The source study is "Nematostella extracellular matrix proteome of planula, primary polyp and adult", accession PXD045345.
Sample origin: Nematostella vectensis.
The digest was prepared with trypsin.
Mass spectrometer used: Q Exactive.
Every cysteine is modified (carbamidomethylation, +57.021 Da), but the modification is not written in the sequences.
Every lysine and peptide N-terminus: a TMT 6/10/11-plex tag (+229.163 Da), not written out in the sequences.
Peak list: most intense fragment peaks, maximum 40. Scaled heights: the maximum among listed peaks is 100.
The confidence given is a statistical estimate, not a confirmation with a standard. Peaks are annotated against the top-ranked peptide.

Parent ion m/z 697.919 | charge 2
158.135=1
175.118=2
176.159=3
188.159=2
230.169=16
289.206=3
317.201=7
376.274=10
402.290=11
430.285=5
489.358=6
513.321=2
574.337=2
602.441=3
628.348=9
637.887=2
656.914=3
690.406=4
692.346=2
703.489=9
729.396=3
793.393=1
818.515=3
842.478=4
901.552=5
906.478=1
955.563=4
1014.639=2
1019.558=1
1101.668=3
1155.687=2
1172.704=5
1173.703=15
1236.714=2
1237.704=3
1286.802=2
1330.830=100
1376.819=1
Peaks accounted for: intact tag 230.169; a2 402.290; y1 376.274; b4-CH4SO 628.348; y4 703.489; b1 317.201; y2 489.358; y6-CH4SO 901.552; b2 430.285; b6-CH4SO 842.478; b7-CH4SO 955.563; y3 602.441; y5 818.515; b5-CH4SO 729.396; a1 289.206; y7-CH4SO 1014.639; b4 692.346; b3-CH4SO 513.321; b6 906.478; b7 1019.558; b5 793.393
Assignment: SIM(ox)DTILK (moderate, 65%) or SLM(ox)DTILK (very low, 30%)
Observed mass: 1393.823 Da